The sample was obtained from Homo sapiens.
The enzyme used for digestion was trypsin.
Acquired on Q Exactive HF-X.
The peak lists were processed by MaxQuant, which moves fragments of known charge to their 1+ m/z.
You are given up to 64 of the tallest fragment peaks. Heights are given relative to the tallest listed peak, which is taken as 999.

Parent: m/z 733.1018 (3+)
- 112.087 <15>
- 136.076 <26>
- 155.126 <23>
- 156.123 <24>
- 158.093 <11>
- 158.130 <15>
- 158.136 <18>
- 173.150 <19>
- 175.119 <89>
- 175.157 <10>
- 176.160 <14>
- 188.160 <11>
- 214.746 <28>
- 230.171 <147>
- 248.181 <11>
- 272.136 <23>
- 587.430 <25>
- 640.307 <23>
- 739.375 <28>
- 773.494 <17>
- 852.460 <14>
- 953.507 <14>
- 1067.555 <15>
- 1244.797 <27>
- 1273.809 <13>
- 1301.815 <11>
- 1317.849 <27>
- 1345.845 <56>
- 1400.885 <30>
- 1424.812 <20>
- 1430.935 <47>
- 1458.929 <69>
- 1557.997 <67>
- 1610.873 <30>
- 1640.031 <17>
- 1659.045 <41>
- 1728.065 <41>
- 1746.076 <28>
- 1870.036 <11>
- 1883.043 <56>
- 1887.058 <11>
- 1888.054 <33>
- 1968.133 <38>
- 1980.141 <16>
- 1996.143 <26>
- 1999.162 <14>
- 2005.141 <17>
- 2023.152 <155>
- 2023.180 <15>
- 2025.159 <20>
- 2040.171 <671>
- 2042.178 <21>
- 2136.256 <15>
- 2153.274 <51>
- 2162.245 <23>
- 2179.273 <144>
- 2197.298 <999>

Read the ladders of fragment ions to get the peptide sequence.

Taking the precursor at m/z 733.1018 with its charge of 3+, we get a neutral mass of 2196.284 Da.

y-ion ladder, read starting at the C-terminus, from H2O plus a proton (19.018):
y1 175.119: +156.101 = R
y 640.307: +465.188 = an unresolved gap
y 739.375: +99.068 = V
y 852.460: +113.085 = L/I
y 953.507: +101.047 = T
y 1067.555: +114.048 = N
y 1424.812: +357.257 = K(+229.16)
y 1610.873: +186.061 = a mass that would fit W, or A + D, or E + G
What remains between the final y ion and the whole peptide (MH+)? 586.42 = K(+229.16) with the terminal +229.16

Stepping through the b ions from the N-terminus, beginning from a proton (1.007):
b1 587.430: +586.423 = K(+229.16) with the terminal +229.16
b 773.494: +186.064 = a mass that would fit W, or A + D, or E + G
b 1244.797: +471.303 = a mass that would fit K(+229.16) + N
b 1345.845: +101.048 = T
b 1458.929: +113.084 = L/I
b 1557.997: +99.068 = V
b 1659.045: +101.048 = T
b 1746.076: +87.031 = S
b 2023.180: +277.104 = a mass that would fit N + Y
MH+ less water exceeds the last b ion by 156.10, corresponding to R

These steps get as far as [TMT6plex]-K[TMT6plex][186.064]K[TMT6plex]NTLVTS[277.104]R, leaving the gaps open. I and L are not distinguished.

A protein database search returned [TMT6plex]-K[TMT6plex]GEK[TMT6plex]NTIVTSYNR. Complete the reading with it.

186.064 Da is GE, whose residues add up to 186.064.
277.104 Da is YN, whose residues add up to 277.106.
Peptide mass: 2196.284 Da (calculated).

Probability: 0.99
Ions assigned: 112.087 (Imm-R-NH3), 136.076 (Imm-Y), 158.093 (y1-NH3), 175.119 (y1), 230.171 (whole tag), 272.136 (y2-NH3), 587.430 (b1), 640.307 (y5), 739.375 (y6), 773.494 (b3), 852.460 (y7), 953.507 (y8), 1067.555 (y9), 1244.797 (b5), 1317.849 (a6), 1345.845 (b6), 1424.812 (y10), 1430.935 (a7), 1458.929 (b7), 1557.997 (b8), 1610.873 (y12), 1659.045 (b9), 1728.065 (b10-H2O), 1746.076 (b10), 2023.180 (b12), 2197.298 (p)